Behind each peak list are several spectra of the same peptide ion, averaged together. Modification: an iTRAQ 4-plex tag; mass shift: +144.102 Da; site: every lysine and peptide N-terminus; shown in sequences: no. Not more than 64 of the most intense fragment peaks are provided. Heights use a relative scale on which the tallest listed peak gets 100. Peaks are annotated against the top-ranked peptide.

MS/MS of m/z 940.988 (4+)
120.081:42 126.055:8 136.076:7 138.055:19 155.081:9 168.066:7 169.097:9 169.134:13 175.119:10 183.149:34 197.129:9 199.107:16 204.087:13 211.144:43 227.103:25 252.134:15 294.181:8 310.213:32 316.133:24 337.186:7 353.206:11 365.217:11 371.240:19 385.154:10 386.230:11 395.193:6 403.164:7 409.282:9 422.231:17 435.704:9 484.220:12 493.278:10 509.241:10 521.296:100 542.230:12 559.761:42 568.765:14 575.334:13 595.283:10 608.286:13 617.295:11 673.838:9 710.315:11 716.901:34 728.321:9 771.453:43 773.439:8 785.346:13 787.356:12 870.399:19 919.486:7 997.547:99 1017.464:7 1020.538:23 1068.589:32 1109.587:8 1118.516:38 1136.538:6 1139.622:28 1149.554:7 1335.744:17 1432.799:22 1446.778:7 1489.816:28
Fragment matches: y_1 (175.12) | y_3 (371.24) | y_5 (575.33) | y_7 (771.45) | y_7^2+ (386.23) | y_9 (997.55) | y_10 (1068.59) | y_11 (1139.62) | y_13 (1335.74) | y_14 (1432.80) | y_14^2+ (716.90) | y_15 (1489.82) | b_2 (353.21) | b_6 (787.36) | b_9 (1136.54) | b_9^2+ (568.77) | b_10^2+ (617.30) | b_11^2+ (673.84) | b_3-H3PO4 (422.23) | b_4-H3PO4 (521.30) | b_7-H2O (870.40) | b_7-H2O^2+ (435.70) | b_8-H2O (1017.46) | b_8-H2O^2+ (509.24) | b_9-H2O (1118.52) | b_9-H2O^2+ (559.76) | b_10-H2O^2+ (608.29) | GP internal (155.08) | PA internal (169.10) | VP-CO internal (169.13) | PI-CO internal (183.15) | VP internal (197.13) | TP internal (199.11) | PI internal (211.14) | PE internal (227.10) | GPP internal (252.13) | PPV internal (294.18) | PIV internal (310.21) | PAM[Oxidation] internal (316.13) | PPVA internal (365.22) | PEPA internal (395.19) | PAM[Oxidation]S internal (403.16) | PIVV internal (409.28) | PEPAM[Oxidation] internal (542.23) | immonium F (120.08)
Plausible peptides:
  HAS[Phospho]VPATFTPIVVPEPAM[Oxidation]SVGPPVAAPEPVGFPVR - 0.98
Mods: phosphorylation on S3 and oxidation on M18; Molecular formula: C168[13C]3H267N41[15N]O49PS; Source protein: Rho guanine nucleotide exchange factor 17 (Arhgef17, Q80U35); Residues: 951-985; Species: Mus musculus

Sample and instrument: The sample is from Mus musculus. These are HCD spectra.